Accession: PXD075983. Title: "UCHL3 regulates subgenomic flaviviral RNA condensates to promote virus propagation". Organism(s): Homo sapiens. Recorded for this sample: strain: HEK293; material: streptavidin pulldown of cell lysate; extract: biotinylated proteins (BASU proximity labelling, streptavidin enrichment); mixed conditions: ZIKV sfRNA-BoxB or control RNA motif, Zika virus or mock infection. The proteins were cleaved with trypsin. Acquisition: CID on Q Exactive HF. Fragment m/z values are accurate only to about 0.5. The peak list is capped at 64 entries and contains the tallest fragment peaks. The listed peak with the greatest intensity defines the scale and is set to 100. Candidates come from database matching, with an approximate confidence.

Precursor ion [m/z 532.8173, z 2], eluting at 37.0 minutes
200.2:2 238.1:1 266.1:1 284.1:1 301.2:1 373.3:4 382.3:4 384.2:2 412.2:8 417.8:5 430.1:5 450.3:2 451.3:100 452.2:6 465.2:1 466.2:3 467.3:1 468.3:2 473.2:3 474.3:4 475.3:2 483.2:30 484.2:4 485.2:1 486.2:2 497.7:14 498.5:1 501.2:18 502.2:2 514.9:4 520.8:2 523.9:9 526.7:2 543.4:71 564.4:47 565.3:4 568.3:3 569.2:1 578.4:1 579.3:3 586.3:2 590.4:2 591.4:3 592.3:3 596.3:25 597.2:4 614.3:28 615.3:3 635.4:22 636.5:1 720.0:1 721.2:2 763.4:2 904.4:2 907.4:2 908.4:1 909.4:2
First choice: ETAQALK[+304.2071], tentative; alternatively ETAQAIK[+304.2071], tentative
These differ only by I and L, which have the same mass.
Peak assignments for the first candidate:
m/z 451.3: y1
m/z 564.4: y2
m/z 483.2: b5-H2O
m/z 614.3: b6
m/z 596.3: b6-H2O
m/z 635.4: y3
m/z 501.2: b5
m/z 523.9: precursor-H2O²⁺
m/z 412.2: b4-H2O
m/z 452.2: y1+i
m/z 430.1: b4
m/z 417.8: y5²⁺
m/z 382.3: y4²⁺
m/z 565.3: y2+i
m/z 473.2: a5
m/z 615.3: b6+i
m/z 763.4: y4
m/z 586.3: a6
m/z 502.2: b5+i
m/z 636.5: y3+i